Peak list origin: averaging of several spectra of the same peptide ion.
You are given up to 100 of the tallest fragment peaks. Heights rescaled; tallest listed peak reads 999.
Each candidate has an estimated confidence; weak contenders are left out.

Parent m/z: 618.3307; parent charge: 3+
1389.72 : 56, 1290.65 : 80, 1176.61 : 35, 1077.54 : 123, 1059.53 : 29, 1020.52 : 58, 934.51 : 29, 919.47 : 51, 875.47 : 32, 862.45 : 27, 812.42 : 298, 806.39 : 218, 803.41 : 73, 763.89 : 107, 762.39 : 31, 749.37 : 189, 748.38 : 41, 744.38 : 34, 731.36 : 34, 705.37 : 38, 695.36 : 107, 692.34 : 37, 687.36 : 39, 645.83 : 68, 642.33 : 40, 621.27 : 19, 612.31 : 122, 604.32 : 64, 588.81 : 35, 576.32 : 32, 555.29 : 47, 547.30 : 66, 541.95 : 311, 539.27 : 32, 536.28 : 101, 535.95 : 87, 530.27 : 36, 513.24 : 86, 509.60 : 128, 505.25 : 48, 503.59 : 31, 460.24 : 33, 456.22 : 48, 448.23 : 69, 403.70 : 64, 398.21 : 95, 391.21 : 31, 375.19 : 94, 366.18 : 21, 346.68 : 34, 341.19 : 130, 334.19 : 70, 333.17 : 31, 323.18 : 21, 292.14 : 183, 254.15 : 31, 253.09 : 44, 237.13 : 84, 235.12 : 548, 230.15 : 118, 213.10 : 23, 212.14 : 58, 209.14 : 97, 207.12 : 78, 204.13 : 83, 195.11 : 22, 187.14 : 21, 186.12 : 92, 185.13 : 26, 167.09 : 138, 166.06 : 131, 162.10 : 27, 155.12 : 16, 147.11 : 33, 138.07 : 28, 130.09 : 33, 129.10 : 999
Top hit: TKPHVNVGTIGH[+57.0215]VDHGK - 75%; or TKPHVNVGTIGHVDH[+57.0215]GK - 10%; or TKPHVNVGTIGHVD[+57.0215]HGK - 10%
The fragments leave the site open.
Peak identities (top candidate): 129.10: y1-H2O, 130.09: y1-NH3, 147.11: y1, 186.12: y2-H2O, 204.13: y2, 212.14: b2-H2O, 230.15: b2, 323.18: y3-H2O, 334.19: internal PHV, 341.19: y3, 366.18: y6-H2O++, 375.19: y6++, 403.70: y7++, 448.23: internal PHVN, 456.22: y4, 460.24: y8++, 509.60: y14+++, 530.27: y10-H2O++, 539.27: y10++, 541.95: y15+++, 547.30: internal PHVNV, 555.29: y5, 588.81: y11++, 604.32: internal PHVNVG, 645.83: y12++, 695.36: y13++, 731.36: y6-H2O, 749.37: y6, 763.89: y14++, 803.41: y15-H2O++, 806.39: y7, 812.42: y15++, 919.47: y8, 934.51: b9, 1020.52: y9, 1059.53: y10-H2O, 1077.54: y10, 1176.61: y11, 1290.65: y12, 1389.72: y13

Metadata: Sampled organism(s): Escherichia coli. Fragmentation method: HCD.